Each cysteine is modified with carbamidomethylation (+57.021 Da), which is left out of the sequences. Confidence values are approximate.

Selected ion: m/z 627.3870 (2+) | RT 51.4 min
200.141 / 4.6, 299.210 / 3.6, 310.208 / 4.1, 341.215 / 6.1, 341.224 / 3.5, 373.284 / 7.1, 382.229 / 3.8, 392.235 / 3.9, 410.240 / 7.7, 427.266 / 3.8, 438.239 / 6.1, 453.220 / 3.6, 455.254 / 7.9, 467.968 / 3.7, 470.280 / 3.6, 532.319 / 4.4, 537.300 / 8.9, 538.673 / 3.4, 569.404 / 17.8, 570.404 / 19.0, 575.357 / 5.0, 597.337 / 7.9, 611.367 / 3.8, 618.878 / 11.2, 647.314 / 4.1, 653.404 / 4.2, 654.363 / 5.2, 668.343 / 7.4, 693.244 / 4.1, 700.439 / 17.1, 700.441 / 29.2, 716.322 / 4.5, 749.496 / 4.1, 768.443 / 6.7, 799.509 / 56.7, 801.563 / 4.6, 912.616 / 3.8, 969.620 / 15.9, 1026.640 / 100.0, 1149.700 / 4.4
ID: NIGGLVMPVILK
Confidence: 99%
Formula: C58H104N14O14S; Calculated monoisotopic mass: 1252.7577 Da; Mass error: +1.4 ppm; Matched intensity: 65%; Bond coverage: 6 of 11; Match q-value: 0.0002; Order not fixed by the main ion series: N1-I2, G4-L5, P8-V9, I10-K12
Marked peaks: 1026.640 is y10 | 799.509 is y7 | 700.441 is y6 | 569.404 is y5 | 969.620 is y9 | 618.878 is precursor-NH3^2+ | 537.300 is b6-NH3 | 455.254 is b5 | 668.343 is b7-NH3 | 373.284 is y3 | 438.239 is b5-NH3 | 200.141 is a2 | 427.266 is a5

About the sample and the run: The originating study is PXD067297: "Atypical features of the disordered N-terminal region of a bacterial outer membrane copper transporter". Organism(s): Caulobacter vibrioides NA1000. Caulobacter vibrioides strains with mutated or truncated PcoB (outer membrane copper transporter) and PcoA were compared by proteomics of periplasmic/outer membrane fractions. The study asks how the PcoB N-terminal domain affects PcoA and PcoB abundance and stability. Conditions of this sample: strain: NA1000; medium: PYE. Proteins were subjected to digestion with trypsin. The spectra were recorded on timsTOF Pro.